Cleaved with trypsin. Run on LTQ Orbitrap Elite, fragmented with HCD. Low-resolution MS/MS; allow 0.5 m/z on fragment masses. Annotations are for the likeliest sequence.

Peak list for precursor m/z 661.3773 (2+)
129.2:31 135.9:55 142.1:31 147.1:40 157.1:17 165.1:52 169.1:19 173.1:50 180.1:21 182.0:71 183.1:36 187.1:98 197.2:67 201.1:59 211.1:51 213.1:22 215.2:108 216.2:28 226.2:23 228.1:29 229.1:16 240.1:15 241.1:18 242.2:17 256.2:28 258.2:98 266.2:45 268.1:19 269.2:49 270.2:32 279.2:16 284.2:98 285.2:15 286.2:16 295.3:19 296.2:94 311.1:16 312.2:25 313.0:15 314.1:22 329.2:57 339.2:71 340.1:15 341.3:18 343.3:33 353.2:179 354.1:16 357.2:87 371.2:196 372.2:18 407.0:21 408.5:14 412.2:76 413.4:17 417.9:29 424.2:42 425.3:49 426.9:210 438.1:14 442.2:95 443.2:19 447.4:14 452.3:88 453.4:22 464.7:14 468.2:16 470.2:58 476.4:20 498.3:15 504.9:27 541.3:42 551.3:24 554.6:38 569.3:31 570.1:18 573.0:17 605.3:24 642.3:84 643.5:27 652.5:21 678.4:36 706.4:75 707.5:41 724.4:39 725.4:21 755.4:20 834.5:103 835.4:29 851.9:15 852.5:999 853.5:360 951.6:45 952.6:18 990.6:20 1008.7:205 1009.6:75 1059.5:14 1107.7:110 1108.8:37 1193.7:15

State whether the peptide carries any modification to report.
No.

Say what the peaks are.
852.5 y8 | 853.5 y8 isotope | 426.9 y8 2+ | 1008.7 y10 | 371.2 b4 | 353.2 b4-H2O | 1107.7 y11 | 215.2 b2 | 834.5 y8-H2O | 284.2 y2 | 187.1 a2 | 442.2 a5 | 296.2 b3-H2O | 452.3 b5-H2O | 642.3 y6 | 412.2 y4 | 1009.6 y10 isotope | 197.2 b2-H2O | 470.2 b5 | 266.2 y2-H2O | 951.6 y9 | 541.3 y5 | 147.1 y1 | 1108.8 y11 isotope | 343.3 a4 | 129.2 y1-H2O | 643.5 y6 isotope | 504.9 y10 2+ | 453.4 b5-H2O isotope | 314.1 b3 | 990.6 y10-H2O | 755.4 y7 | 372.2 b4 isotope | 952.6 y9 isotope | 413.4 y4 isotope | 354.1 b4-H2O isotope

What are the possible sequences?
LTVGVPLTEGAHK [99%]

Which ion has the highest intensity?
m/z 852.5 is labelled y8, which refers to the last 8 residues (PLTEGAHK), charge 1+.

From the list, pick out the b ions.
b2, b3, b4 and b5.

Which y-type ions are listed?
y1, y2, y4, y5, y6, y7, y8, y9, y10 and y11.

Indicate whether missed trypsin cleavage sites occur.
No, none.